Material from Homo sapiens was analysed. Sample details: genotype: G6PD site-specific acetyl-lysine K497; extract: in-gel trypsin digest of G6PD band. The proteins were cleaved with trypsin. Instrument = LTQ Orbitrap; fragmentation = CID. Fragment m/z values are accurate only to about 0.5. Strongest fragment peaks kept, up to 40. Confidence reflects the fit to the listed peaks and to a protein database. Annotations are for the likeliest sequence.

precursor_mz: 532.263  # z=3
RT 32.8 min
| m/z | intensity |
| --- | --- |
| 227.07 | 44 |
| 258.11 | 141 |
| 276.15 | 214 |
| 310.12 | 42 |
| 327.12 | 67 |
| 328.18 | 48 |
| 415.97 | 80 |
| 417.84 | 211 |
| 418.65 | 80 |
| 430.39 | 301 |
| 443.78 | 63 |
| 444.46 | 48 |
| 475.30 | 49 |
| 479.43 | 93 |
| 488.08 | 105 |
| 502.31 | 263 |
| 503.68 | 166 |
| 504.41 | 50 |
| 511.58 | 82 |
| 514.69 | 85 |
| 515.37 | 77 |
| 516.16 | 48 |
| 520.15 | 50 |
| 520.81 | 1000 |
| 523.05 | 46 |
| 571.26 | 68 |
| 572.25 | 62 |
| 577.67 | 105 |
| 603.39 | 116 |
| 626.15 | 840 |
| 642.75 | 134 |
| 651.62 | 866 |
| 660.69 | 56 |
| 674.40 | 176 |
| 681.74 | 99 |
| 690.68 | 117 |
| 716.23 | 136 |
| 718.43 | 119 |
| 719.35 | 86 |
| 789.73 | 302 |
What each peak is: 651.62 b11-H2O 2+, 626.15 y10 2+, 430.39 y7 2+, 502.31 y4, 276.15 y2, 417.84 y10 3+, 674.40 y6, 503.68 y8 2+, 258.11 y2-H2O, 718.43 b6-H2O, 690.68 y11 2+, 603.39 y5, 577.67 y9 2+, 571.26 b5-H2O, 327.12 b3-H2O, 660.69 b11 2+
Top candidate: QSEPFFK(cam)ATPEEK
Certainty: fairly confident
PTMs: carbamidomethylation on K7
Molecular formula: C72H107N17O24
Calculated mass: 1593.7675 Da
Intensity explained: 57%
Cleavages seen: 9 of 12
Taxon: Homo sapiens
Order not fixed by the main ion series: Q1-S2, P10-E11, E12-K13